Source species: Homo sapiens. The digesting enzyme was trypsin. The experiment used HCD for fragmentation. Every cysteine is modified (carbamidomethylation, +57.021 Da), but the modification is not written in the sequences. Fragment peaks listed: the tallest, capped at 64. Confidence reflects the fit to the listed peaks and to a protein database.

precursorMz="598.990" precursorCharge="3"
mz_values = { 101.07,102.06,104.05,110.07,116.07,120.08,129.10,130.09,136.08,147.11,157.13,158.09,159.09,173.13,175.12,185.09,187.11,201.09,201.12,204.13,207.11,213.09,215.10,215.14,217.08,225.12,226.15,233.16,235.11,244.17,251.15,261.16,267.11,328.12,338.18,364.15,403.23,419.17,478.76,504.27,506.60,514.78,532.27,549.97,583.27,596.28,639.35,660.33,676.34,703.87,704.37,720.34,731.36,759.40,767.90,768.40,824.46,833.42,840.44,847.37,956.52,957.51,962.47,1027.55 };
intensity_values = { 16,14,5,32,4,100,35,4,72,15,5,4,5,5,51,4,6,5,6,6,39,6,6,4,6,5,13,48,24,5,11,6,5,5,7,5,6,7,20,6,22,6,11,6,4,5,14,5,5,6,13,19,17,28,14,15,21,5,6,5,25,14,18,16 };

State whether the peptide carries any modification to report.
No reportable modification.

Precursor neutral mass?
In daltons, 1793.948, from (m/z − 1.00728) × 3.

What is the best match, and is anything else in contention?
FLQEHLAPKAQEIDR
Chance of being right: 0.99

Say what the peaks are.
101.07 immonium Q; 102.06 immonium E; 110.07 immonium H; 120.08 immonium F; 158.09 y1-17; 175.12 y1; 226.15 internal-PK; 233.16 a2; 251.15 internal-HL; 261.16 b2; 267.11 internal-EH; 403.23 y3; 478.76 y8^2+; 532.27 y4; 549.97 y14^3+; 639.35 y11^2+; 660.33 y5; 703.87 y12^2+; 731.36 y6; 759.40 y13-17^2+; 767.90 y13^2+; 768.40 b6; 824.46 y14^2+; 956.52 y8; 1027.55 y9